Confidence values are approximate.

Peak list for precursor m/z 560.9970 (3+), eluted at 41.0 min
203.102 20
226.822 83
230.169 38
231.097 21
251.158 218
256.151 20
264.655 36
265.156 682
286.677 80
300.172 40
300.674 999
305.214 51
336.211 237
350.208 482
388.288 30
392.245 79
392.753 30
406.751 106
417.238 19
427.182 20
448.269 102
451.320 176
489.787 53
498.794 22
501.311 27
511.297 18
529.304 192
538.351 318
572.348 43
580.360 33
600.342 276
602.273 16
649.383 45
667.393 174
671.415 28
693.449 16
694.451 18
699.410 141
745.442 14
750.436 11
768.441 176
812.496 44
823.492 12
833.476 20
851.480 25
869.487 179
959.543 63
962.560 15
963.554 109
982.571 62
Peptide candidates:
- (+304.21)-SHAVLTTESK(+304.21), probability 99%
PTMs: a TMTpro tag on the N-terminus and a TMTpro tag on K10
Theoretical neutral mass: 1679.9703 Da
Precursor error: -0.7 ppm
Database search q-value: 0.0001
Precursor neutral mass: 1679.969 Da
Identified fragments: 203.102 is internal TT; 231.097 is internal TE; 256.151 is b2-H2O(2+); 265.156 is b2(2+); 300.674 is b3(2+); 305.214 is cleaved tag; 350.208 is b4(2+); 392.245 is b1; 406.751 is b5(2+); 448.269 is b6-H2O(2+); 451.320 is y1; 498.794 is b7-H2O(2+); 501.311 is a2; 511.297 is b2-H2O; 529.304 is b2; 538.351 is y2; 572.348 is a3; 600.342 is b3; 649.383 is y3-H2O; 667.393 is y3; 671.415 is a4; 699.410 is b4; 750.436 is y4-H2O; 768.441 is y4; 812.496 is b5; 851.480 is y5-H2O; 869.487 is y5; 982.571 is y6

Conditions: The protease here was trypsin. The experiment used Orbitrap Fusion Lumos as its mass spectrometer.